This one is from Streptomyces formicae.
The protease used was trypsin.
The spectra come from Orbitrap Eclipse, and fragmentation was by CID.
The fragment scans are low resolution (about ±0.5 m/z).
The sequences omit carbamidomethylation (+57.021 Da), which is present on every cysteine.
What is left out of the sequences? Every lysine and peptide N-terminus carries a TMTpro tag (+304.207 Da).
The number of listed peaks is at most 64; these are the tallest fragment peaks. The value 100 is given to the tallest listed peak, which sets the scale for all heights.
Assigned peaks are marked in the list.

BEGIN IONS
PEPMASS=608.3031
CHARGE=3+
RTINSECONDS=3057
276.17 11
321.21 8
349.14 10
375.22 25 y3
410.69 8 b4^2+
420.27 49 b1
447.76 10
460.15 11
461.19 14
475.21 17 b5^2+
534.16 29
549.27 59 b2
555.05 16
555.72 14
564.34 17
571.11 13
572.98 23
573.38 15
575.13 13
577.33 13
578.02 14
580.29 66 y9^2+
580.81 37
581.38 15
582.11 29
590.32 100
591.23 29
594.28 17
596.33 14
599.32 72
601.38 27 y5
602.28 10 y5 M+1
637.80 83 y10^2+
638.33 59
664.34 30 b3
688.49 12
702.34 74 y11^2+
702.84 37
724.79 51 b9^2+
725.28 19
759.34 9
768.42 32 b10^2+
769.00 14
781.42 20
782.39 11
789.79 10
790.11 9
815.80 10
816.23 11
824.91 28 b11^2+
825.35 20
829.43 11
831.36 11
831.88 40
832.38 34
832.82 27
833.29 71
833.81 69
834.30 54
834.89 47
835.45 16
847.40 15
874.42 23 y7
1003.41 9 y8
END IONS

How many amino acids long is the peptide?
12 residues long.

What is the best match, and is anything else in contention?
DEDRECLPESIR
Certainty: almost certain

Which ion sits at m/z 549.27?
You are looking at b2 at m/z 549.27, which corresponds to the first 2 residues (DE), charge 1+.